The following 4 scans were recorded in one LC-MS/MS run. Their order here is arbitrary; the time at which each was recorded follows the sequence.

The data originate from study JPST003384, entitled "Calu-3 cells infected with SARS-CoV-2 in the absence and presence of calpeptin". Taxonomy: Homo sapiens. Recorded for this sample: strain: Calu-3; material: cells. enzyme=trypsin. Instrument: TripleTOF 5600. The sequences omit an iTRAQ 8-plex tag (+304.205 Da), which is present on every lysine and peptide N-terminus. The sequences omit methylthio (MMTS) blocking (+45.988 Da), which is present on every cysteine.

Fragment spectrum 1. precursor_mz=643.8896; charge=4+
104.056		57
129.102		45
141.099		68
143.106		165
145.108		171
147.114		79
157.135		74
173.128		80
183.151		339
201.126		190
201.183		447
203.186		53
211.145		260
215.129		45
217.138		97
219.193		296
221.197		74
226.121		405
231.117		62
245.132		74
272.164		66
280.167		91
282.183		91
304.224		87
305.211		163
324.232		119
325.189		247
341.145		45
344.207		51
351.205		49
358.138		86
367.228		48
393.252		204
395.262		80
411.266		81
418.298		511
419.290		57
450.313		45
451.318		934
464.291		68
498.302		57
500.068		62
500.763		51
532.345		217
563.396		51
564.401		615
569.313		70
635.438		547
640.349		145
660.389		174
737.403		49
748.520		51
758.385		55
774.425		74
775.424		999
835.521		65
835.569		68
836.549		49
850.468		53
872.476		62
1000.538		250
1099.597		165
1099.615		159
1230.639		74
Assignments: y1 (451.32) | y2 (564.40) | y3 (635.44) | y4 (748.52) | y5 (835.57) | b1 (418.30) | b2 (532.35) | b3 (660.39) | b4 (775.42) | b5 (872.48) | b6 (1000.54) | b7 (1099.60) | b8 (1230.64) | b4-NH3 (758.39) | internal PL-CO (183.15) | internal PL (211.15) | internal ML-CO (217.14) | internal VM (231.12) | internal ML (245.13) | internal LAP (282.18) | internal PQV (325.19) | internal QDP (341.15) | internal NQD (358.14) | internal LAPL (395.26) | internal PQVML (569.31) | internal PQVMLA (640.35) | intact tag (305.21)
Sequence: INQDPQVMLAPLISIALK (0.99)
RT: 68.3 min

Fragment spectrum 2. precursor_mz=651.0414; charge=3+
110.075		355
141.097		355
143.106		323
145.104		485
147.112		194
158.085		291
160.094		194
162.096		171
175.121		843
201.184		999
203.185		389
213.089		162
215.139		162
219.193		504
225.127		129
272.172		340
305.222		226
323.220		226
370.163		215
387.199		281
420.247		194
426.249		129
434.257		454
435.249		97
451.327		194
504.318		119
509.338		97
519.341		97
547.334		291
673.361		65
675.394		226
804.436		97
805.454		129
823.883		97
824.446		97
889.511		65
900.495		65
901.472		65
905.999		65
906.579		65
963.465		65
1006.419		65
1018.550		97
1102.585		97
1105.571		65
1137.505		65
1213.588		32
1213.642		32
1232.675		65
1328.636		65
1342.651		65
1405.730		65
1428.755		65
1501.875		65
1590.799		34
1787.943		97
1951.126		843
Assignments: y1 (175.12) | y3 (387.20) | b1 (434.26) | b2 (547.33) | b3 (675.39) | b4 (804.44) | y5-NH3 (889.51) | b5-NH3 (900.50) | a2 (519.34)
Sequence: EIQELQSKPDR (0.98)
RT: 33.4 min

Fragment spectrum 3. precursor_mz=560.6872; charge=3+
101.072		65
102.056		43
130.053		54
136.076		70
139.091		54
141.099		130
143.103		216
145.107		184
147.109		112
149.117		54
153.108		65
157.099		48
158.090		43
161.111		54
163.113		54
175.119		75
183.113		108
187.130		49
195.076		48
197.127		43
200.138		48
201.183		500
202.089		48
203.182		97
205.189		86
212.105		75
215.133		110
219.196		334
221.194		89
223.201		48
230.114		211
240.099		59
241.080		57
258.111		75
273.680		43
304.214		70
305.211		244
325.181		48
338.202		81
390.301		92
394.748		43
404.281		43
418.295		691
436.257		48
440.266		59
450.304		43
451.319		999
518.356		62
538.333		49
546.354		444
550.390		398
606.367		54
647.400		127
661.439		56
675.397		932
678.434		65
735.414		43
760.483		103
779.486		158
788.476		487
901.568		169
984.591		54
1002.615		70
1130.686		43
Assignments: y1 (451.32) | y2 (550.39) | y3 (678.43) | y4 (779.49) | b1 (418.30) | b2 (546.35) | b3 (675.40) | b4 (788.48) | b5 (901.57) | b6 (1002.62) | b7 (1130.69) | b6-H2O (984.59) | a1 (390.30) | a2 (518.36) | a3 (647.40) | a4 (760.48) | internal TQ-H2O (212.11) | internal TQ (230.11) | Q immonium (101.07) | E immonium (102.06) | intact tag (305.21)
Sequence: IQEILTQVK (0.99)
RT: 53.4 min

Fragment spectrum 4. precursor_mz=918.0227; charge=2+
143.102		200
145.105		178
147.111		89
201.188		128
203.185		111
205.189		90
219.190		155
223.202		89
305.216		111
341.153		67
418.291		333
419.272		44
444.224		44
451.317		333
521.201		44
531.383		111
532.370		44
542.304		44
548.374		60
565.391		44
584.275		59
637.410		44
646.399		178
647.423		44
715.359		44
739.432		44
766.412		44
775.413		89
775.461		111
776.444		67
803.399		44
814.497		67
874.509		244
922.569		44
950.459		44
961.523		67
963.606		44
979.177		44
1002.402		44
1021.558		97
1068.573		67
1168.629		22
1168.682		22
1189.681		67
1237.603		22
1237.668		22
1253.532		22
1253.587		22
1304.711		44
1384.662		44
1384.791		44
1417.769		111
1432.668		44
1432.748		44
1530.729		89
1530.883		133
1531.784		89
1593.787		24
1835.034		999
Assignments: y1 (451.32) | y5 (961.52) | y9 (1417.77) | b1 (418.29) | b2 (531.38) | b3 (646.40) | b4 (775.46) | b5 (874.51) | b8-H2O (1237.67) | parent (1835.03)
Sequence: LLDEVFFSEK (0.99)
RT: 58.9 min